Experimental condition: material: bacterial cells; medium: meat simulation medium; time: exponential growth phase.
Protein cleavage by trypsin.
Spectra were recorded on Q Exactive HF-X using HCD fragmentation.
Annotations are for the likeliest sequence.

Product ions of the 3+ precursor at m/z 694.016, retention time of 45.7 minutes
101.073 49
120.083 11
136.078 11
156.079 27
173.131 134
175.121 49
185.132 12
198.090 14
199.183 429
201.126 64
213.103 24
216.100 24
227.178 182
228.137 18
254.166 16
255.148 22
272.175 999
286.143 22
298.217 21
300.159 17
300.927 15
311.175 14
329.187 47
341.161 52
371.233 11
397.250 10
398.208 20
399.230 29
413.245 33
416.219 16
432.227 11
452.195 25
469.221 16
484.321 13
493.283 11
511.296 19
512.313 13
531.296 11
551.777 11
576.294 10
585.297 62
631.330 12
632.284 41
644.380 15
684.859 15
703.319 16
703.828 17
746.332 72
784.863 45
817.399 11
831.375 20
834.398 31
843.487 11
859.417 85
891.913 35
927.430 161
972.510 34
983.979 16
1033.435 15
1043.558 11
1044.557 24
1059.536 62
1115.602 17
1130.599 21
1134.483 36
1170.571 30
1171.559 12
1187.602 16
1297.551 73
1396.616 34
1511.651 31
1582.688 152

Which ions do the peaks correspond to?
y2	272.175
a2	199.183
b2	227.178
y16 2+	927.430
y1	175.121
y13 2+	784.863
y15 2+	891.913
b4	413.245
y14 2+	834.398
IADV internal	399.230
ADV internal	286.143
y2-NH3	255.148
b3	298.217
IAD internal	300.159
y17 2+	983.979
y2-H2O	254.166
b5	512.313
a5	484.321
IA internal	185.132
imm F	120.083
y9 2+	551.777
y7	817.399
imm Y	136.078

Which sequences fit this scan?
LIADVYTSDREPFEGDPR (firm)
Likely also present: SALAADNVLVQER (2+, m/z 693.38): y3 432.227, y4 531.296, y5 644.380, y9 1043.558